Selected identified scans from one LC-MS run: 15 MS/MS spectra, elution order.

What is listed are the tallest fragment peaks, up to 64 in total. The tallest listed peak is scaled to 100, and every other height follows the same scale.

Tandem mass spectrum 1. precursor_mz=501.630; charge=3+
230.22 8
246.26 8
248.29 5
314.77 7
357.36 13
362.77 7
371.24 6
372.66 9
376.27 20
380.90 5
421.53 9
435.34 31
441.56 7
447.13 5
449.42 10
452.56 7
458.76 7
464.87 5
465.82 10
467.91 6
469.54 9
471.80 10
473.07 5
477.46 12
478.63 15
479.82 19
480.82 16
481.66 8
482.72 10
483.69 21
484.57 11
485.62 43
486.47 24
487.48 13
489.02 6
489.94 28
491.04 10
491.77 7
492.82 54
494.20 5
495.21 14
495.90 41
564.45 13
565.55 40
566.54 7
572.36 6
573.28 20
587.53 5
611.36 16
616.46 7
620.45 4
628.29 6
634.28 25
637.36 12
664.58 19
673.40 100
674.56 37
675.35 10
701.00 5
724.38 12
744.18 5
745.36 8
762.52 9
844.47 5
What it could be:
1. (tmt)-RQNLQEEK(tmt) [secure, 99%]
Mods: a TMT 6/10/11-plex tag on the N-terminus and a TMT 6/10/11-plex tag on K8
Elemental formula: C58[13C]8H113N17[15N]2O20
Measured neutral mass: 1501.868 Da
Marked peaks:
435.34 b5^2+
634.28 y3
376.27 y1
611.36 b3-17
495.21 y6^2+
564.45 b7^2+
762.52 y4
314.77 b3^2+
628.29 b3
371.24 b4^2+

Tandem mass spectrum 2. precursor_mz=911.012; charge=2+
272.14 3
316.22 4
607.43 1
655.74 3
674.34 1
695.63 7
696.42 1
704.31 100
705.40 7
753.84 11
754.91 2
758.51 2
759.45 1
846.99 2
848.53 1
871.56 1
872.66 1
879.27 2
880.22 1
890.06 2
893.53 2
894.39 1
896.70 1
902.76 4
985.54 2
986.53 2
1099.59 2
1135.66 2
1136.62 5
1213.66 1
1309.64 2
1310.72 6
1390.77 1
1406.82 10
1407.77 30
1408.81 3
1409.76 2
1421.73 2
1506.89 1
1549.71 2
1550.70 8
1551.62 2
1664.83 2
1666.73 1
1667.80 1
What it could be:
1. (ac)-SGEVPPNINIK(tmt)EPR [secure, 99%]
Mods: acetylation on the N-terminus and a TMT 6/10/11-plex tag on K11
Elemental formula: C77[13C]4H134N21[15N]O25
Measured neutral mass: 1820.009 Da
Marked peaks:
704.31 y10^2+
753.84 y11^2+
1406.82 y10
316.22 b3
655.74 y9^2+
272.14 y2
1309.64 y9
985.54 y6
871.56 y5

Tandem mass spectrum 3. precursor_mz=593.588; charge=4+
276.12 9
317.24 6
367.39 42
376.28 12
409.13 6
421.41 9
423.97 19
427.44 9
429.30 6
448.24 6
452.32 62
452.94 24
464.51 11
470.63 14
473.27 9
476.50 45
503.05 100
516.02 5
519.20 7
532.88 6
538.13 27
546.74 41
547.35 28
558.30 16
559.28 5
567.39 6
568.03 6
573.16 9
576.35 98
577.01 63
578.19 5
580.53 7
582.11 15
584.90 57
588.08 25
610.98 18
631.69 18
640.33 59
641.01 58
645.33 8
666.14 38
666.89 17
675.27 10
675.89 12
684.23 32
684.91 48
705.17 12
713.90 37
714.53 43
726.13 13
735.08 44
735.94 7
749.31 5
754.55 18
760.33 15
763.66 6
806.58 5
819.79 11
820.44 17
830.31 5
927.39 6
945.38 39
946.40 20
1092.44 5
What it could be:
1. (tmt)-AGAESDGQFQFTGIK(tmt)K(tmt) [secure, 99%]
Mods: a TMT 6/10/11-plex tag on the N-terminus, a TMT 6/10/11-plex tag on K15 and a TMT 6/10/11-plex tag on K16
Elemental formula: C98[13C]12H174N23[15N]3O31
Measured neutral mass: 2370.323 Da
Marked peaks:
503.05 y5^2+
576.35 y11^3+ or y6^2+
452.32 y4^2+
476.50 y8^3+
735.08 b12^2+
367.39 y2^2+
546.74 b9^2+
945.38 b8
713.90 y8^2+
684.23 b11^2+
538.13 y10^3+ or b9-18^2+
946.40 b8 M+1
423.97 y3^2+
610.98 b10^2+
754.55 b13-18^2+
558.30 b4
760.33 b6
726.13 b12-18^2+
376.28 y1
705.17 y8-18^2+
464.51 b8-18^2+
819.79 b14^2+
473.27 b8^2+
645.33 b5
519.20 y9^3+
927.39 b8-18
429.30 b3
763.66 b13^2+
559.28 b4 M+1
806.58 y10^2+
1092.44 b9

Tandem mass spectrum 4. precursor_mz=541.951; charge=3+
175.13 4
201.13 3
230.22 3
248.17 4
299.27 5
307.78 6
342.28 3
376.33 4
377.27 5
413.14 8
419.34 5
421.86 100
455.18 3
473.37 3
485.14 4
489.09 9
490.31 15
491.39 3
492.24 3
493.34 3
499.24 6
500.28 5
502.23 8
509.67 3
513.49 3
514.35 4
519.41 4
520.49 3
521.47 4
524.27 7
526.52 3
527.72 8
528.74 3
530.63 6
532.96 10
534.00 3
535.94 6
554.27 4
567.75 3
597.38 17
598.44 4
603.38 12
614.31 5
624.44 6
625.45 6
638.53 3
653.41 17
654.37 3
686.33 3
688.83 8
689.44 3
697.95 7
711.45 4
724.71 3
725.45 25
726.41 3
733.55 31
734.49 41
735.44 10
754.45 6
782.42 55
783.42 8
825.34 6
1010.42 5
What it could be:
1. (tmt)-FLYEC(nem)PWRR [secure, 99%]
Mods: a TMT 6/10/11-plex tag on the N-terminus and N-ethylmaleimide on C5
Elemental formula: C74[13C]4H111N18[15N]O17S
Measured neutral mass: 1622.831 Da
Marked peaks:
421.86 y5^2+
782.42 b4
725.45 b8^2+
653.41 b3
597.38 y4-17
490.31 b2
783.42 b4 M+1
625.45 a3
307.78 y4^2+
624.44 y8^2+
1010.42 b5
377.27 b1
614.31 y4
598.44 y4-17 M+1
175.13 y1
491.39 b2 M+1
654.37 b3 M+1
567.75 y7^2+

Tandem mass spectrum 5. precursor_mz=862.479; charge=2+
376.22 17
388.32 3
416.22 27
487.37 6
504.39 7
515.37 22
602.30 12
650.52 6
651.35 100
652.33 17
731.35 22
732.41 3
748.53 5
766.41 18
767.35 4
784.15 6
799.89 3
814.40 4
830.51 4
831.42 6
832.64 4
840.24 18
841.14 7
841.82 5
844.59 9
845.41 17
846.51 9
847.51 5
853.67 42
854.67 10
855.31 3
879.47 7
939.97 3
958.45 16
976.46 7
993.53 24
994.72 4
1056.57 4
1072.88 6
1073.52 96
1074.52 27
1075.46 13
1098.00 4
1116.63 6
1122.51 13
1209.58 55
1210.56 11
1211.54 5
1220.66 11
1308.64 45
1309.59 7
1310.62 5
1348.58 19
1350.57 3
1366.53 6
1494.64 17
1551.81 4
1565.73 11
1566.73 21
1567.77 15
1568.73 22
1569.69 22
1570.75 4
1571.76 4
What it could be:
1. (tmt)-WVSENLDFQK(tmt) [secure, 99%]
Mods: a TMT 6/10/11-plex tag on the N-terminus and a TMT 6/10/11-plex tag on K10
Elemental formula: C74[13C]8H124N16[15N]2O22
Measured neutral mass: 1722.943 Da
Marked peaks:
651.35 y3
1073.52 b7
1209.58 y8
1308.64 y9
853.67 prec-18^2+
416.22 b1
1074.52 b7 M+1
993.53 y6
731.35 b4
515.37 b2
1348.58 b9
766.41 y4
845.41 b5
376.22 y1
652.33 y3 M+1
958.45 b6
1122.51 y7
602.30 b3
1210.56 y8 M+1
1220.66 b8
846.51 b5 M+1
879.47 y5
1309.59 y9 M+1
976.46 y6-17
504.39 y2
994.72 y6 M+1
767.35 y4 M+1
1056.57 b7-17
388.32 a1
732.41 b4 M+1

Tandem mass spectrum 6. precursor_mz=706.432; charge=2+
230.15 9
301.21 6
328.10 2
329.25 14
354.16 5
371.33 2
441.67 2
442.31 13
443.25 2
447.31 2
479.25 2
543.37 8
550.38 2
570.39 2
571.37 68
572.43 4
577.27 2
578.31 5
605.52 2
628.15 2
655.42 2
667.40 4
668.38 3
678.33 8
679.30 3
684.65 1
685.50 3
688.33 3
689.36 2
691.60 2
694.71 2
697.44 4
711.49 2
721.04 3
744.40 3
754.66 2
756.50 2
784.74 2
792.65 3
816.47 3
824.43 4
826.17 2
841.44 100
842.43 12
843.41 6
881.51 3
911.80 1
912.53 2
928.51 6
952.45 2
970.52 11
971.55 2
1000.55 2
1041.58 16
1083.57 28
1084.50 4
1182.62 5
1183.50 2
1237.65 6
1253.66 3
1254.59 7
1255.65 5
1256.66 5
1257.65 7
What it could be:
1. (tmt)-VLEPPYLPVR [secure, 99%]
Mods: a TMT 6/10/11-plex tag on the N-terminus
Elemental formula: C65[13C]4H111N14[15N]O16
Measured neutral mass: 1410.849 Da
Marked peaks:
841.44 y7
571.37 b3
1083.57 y9
1041.58 b7
329.25 b1
442.31 b2
842.43 y7 M+1
970.52 y8
543.37 a3
928.51 b6
301.21 a1
1237.65 b9
354.16 y3-17
572.43 b3 M+1
824.43 y7-17
1084.50 y9 M+1
697.44 prec-18^2+
668.38 b4
744.40 y6
971.55 y8 M+1
371.33 y3
443.25 b2 M+1

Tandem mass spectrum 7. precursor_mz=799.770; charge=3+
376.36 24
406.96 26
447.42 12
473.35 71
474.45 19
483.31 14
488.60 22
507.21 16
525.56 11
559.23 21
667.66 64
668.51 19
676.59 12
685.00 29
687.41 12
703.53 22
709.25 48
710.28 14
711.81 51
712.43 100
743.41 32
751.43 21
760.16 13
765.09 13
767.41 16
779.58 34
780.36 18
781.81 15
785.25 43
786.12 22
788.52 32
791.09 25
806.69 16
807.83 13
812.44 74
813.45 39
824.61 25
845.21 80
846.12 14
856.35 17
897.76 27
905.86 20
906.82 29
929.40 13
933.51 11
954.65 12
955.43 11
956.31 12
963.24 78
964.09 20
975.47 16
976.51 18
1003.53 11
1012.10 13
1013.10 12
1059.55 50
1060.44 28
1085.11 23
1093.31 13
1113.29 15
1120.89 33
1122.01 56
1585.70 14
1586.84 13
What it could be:
1. (tmt)-GLVEFQDVSFAYPNQPK(tmt) [probable, 90%]
Mods: a TMT 6/10/11-plex tag on the N-terminus and a TMT 6/10/11-plex tag on K17
Elemental formula: C106[13C]8H171N23[15N]2O31
Measured neutral mass: 2396.288 Da
Marked peaks:
963.24 b15^2+
812.44 y5
473.35 y2
667.66 b10-18^2+
711.81 b11^2+
813.45 y5 M+1
406.96 y5^2+
376.36 y1
559.23 b8^2+
474.45 y2 M+1
975.47 y6
1585.70 b12
1586.84 b12 M+1
676.59 b10^2+

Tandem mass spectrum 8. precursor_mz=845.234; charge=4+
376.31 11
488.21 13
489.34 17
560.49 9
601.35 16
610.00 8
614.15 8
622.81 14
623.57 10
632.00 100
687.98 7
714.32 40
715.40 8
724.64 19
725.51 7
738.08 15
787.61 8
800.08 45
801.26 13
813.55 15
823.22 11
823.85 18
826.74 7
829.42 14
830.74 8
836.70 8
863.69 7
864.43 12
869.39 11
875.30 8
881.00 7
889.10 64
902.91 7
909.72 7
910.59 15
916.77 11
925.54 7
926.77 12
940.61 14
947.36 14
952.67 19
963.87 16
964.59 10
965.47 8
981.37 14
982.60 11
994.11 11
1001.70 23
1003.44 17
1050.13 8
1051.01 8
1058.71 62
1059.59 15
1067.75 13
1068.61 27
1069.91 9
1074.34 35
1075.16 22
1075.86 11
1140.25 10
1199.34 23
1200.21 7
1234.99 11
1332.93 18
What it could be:
1. (tmt)-EEIIPVAPEYDK(tmt)SGEYPFPLIK(tmt)R [secure, 98%]
Mods: a TMT 6/10/11-plex tag on the N-terminus, a TMT 6/10/11-plex tag on K12 and a TMT 6/10/11-plex tag on K22
Elemental formula: C150[13C]12H252N31[15N]3O43
Measured neutral mass: 3376.907 Da
Marked peaks:
632.00 y12^3+ or y8^2+
889.10 y19^3+
1058.71 b15^2+
800.08 y16^3+
714.32 b4
1199.34 y16^2+
1332.93 y19^2+
601.35 b3
910.59 b6
981.37 b7
947.36 y12^2+
488.21 b2
926.77 y20^3+
1234.99 y17^2+
994.11 b14^2+
1140.25 b16^2+
715.40 b4 M+1

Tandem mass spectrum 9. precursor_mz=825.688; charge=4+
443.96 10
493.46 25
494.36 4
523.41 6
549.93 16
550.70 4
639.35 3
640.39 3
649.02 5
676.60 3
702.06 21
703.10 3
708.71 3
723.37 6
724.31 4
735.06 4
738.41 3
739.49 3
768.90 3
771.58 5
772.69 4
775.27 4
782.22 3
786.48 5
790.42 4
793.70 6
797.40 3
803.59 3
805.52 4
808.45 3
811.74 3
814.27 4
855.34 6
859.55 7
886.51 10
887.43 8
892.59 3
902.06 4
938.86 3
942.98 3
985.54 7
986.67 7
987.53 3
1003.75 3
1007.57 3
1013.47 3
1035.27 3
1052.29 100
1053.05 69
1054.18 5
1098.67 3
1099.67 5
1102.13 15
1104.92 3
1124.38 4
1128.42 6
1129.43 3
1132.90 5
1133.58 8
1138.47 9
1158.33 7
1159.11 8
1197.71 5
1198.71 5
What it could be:
1. (tmt)-LPPGEYVLVPSTFEPHK(tmt)DGDFC(nem)IR [probable, 90%]
Mods: a TMT 6/10/11-plex tag on the N-terminus, a TMT 6/10/11-plex tag on K17 and N-ethylmaleimide on C22
Elemental formula: C147[13C]8H233N33[15N]2O42S
Measured neutral mass: 3298.723 Da
Marked peaks:
1052.29 y15^2+
493.46 b7^2+
702.06 y15^3+
549.93 b8^2+
443.96 b6^2+
886.51 b6
985.54 b7
723.37 b5
1197.71 b9
1198.71 b9 M+1
1098.67 b8

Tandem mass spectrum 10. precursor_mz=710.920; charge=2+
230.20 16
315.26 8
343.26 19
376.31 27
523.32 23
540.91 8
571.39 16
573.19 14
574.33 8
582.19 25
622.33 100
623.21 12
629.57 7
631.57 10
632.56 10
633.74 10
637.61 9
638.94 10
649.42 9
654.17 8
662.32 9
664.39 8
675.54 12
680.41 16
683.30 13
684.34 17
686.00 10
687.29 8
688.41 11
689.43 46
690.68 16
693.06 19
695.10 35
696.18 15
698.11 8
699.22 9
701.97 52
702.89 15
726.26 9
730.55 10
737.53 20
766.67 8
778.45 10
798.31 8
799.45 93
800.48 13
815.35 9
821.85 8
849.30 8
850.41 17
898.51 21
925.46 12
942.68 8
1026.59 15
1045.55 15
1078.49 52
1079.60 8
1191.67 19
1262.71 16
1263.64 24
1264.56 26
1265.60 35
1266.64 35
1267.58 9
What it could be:
1. (tmt)-LC(nem)LDVFK(tmt) [secure, 99%]
Mods: a TMT 6/10/11-plex tag on the N-terminus, N-ethylmaleimide on C2 and a TMT 6/10/11-plex tag on K7
Elemental formula: C61[13C]8H111N11[15N]2O16S
Measured neutral mass: 1419.825 Da
Marked peaks:
622.33 y3
799.45 b4
1078.49 y6
701.97 prec-18^2+
376.31 y1
523.32 y2
898.51 b5
737.53 y4
343.26 b1
684.34 b3
850.41 y5
571.39 b2
1045.55 b6
800.48 b4 M+1
623.21 y3 M+1
315.26 a1
1079.60 y6 M+1

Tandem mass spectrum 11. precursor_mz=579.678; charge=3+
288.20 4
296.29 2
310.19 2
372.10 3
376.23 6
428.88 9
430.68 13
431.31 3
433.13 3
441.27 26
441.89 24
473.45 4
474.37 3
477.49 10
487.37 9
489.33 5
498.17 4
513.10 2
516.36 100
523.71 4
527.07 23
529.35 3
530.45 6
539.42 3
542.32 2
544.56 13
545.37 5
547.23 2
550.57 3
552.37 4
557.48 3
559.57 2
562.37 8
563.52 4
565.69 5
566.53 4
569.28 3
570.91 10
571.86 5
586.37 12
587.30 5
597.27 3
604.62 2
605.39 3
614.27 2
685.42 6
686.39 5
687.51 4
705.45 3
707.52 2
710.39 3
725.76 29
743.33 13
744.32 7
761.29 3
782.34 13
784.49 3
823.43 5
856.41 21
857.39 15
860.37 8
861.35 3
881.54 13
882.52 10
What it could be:
1. (tmt)-ASPEELPVVGQLLR [secure, 99%]
Mods: a TMT 6/10/11-plex tag on the N-terminus
Elemental formula: C75[13C]4H134N19[15N]O23
Measured neutral mass: 1736.012 Da
Marked peaks:
725.76 b12^2+
441.27 y8^2+
527.07 b8^2+
856.41 b6
881.54 y8
743.33 b5
782.34 b13^2+
586.37 y5
477.49 b7^2+
428.88 b6^2+
562.37 y10^2+
744.32 b5 M+1
685.42 y6
587.30 y5 M+1
288.20 y2
529.35 y4
784.49 y7
569.28 y5-17
614.27 b4

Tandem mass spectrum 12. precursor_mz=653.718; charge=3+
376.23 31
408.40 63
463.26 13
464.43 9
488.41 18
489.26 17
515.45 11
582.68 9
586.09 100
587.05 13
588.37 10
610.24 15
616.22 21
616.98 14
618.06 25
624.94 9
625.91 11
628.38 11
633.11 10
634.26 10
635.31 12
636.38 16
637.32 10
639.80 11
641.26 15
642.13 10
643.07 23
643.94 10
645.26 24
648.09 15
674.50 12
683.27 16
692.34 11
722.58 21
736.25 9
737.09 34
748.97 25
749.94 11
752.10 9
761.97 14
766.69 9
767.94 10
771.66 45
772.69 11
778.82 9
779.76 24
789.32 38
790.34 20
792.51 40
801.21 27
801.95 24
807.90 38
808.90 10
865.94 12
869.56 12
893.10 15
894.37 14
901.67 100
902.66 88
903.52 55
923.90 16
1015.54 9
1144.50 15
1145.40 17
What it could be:
1. (tmt)-EEWDIIEGLIRK(tmt) [secure, 99%]
Mods: a TMT 6/10/11-plex tag on the N-terminus and a TMT 6/10/11-plex tag on K12
Elemental formula: C84[13C]8H149N19[15N]2O25
Measured neutral mass: 1958.132 Da
Marked peaks:
586.09 y8^2+
408.40 y5^2+
792.51 b11^2+
789.32 b4
376.23 y1
801.21 y11^2+
645.26 y3
790.34 b4 M+1
488.41 b2
1144.50 b7
674.50 b3
628.38 y3-17
1015.54 b6

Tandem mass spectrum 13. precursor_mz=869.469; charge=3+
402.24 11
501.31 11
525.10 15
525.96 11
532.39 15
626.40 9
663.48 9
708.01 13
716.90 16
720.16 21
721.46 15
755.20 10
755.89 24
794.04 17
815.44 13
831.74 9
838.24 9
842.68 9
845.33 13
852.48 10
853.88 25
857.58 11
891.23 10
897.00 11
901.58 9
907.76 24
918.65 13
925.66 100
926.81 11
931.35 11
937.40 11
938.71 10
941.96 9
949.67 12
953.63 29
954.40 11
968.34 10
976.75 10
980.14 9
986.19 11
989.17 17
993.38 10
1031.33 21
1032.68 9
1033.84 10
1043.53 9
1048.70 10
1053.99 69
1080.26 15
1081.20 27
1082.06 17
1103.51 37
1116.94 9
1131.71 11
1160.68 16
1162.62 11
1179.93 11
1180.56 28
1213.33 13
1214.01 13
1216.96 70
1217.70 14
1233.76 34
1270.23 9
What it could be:
1. (tmt)-LYNIQGIEGQSMEVSNIVNIR [probable, 90%]
Mods: a TMT 6/10/11-plex tag on the N-terminus
Elemental formula: C110[13C]4H189N30[15N]O36S
Measured neutral mass: 2605.385 Da
Marked peaks:
1216.96 b20^2+
1053.99 b17^2+
1103.51 b18^2+
716.90 b11^2+
1160.68 b8
1217.70 b9
918.65 b6
845.33 y15^2+
815.44 y7
501.31 y4
937.40 y17^2+
402.24 y3
1043.53 y9

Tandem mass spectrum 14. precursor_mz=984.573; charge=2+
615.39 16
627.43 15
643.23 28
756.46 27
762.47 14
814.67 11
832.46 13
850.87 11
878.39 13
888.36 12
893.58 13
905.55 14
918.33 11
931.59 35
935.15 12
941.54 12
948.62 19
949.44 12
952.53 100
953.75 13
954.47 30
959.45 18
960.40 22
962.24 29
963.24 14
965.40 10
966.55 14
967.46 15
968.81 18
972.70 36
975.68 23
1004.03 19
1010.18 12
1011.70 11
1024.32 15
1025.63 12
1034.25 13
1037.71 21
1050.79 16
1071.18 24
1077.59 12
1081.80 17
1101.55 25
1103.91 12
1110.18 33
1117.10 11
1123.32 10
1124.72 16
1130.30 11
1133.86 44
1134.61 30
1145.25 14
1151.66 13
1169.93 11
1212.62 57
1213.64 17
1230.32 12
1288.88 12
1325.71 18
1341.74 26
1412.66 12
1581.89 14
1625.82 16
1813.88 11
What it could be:
1. (tmt)-LGNELPLAVASTADLVR [probable, 90%]
Mods: a TMT 6/10/11-plex tag on the N-terminus
Elemental formula: C84[13C]4H151N22[15N]O27
Measured neutral mass: 1967.131 Da
Marked peaks:
1212.62 y12
931.59 y9
643.23 b4
756.46 b5
975.68 prec-18^2+
1037.71 b8
948.62 b7-18
1325.71 y13
1213.64 y12 M+1
615.39 a4
1625.82 y16
1581.89 b14
966.55 b7
832.46 y8

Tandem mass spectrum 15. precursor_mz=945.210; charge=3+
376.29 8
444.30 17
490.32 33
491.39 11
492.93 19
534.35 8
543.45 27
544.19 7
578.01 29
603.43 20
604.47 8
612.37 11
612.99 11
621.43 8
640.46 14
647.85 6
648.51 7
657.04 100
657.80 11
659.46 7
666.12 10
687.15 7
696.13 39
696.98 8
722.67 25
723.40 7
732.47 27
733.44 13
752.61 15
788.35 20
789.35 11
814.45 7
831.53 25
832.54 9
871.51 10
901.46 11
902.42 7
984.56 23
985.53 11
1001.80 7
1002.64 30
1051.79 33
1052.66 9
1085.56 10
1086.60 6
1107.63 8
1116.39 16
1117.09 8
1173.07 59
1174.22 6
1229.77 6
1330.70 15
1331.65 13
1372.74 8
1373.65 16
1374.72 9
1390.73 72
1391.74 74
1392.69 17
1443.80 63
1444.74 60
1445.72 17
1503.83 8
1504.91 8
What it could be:
1. (tmt)-TIPVSSGITSSALPADYLVEINK(tmt) [secure, 99%]
Mods: a TMT 6/10/11-plex tag on the N-terminus and a TMT 6/10/11-plex tag on K23
Elemental formula: C122[13C]8H215N27[15N]2O40
Measured neutral mass: 2832.608 Da
Marked peaks:
657.04 b12-18^2+
1391.74 y10 M+1
1390.73 y10
1443.80 b13
1444.74 b13 M+1
1173.07 b21^2+
696.13 y10^2+
490.32 y2
1051.79 b19^2+
732.47 y4
543.45 b9^2+
831.53 y5
722.67 b13^2+
984.56 b8
603.43 y3
788.35 y12^2+
492.93 b8^2+
444.30 b2
1373.65 y10-17
1116.39 b20^2+
1330.70 b12
752.61 y11^2+
640.46 b4
733.44 y4 M+1
1331.65 b12 M+1
985.53 b8 M+1
491.39 y2 M+1
871.51 b7
666.12 b12^2+
1085.56 b9
832.54 y5 M+1
1374.72 y10-17 M+1
604.47 y3 M+1
1504.91 y11 M+1
1503.83 y11
621.43 b11-18^2+
376.29 y1
1372.74 y10-18
1107.63 y7
1086.60 b9 M+1
1229.77 b22^2+
647.85 y9^2+

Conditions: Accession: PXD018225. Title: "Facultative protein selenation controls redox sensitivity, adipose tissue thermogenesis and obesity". Sampled organism(s): Mus musculus. The sample was digested using trypsin. Instrument and fragmentation method: LTQ Orbitrap Velos, CID. Fragments were measured at unit resolution, so match them within 0.5 m/z.